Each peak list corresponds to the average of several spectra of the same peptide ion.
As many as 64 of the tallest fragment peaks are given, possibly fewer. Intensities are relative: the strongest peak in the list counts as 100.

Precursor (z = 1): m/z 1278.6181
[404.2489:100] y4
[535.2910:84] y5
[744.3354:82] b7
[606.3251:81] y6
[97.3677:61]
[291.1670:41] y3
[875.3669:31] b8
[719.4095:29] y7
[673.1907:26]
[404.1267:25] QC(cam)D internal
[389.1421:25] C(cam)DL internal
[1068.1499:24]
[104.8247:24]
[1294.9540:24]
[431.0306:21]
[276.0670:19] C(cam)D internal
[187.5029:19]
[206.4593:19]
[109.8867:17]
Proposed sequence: GVQC(cam)DLAMIGSK (confidence 0.90)
Modifications: carbamidomethylation on C4
Chemical formula: C52H91N15O18S2
Monoisotopic mass: 1277.6108 Da
Backbone bonds with an ion: 5 of 11
From protein: ATP synthase gamma chain (atpG, P0ABA6)
Taxon: Escherichia coli

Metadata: The analysed material came from Escherichia coli. These are HCD spectra.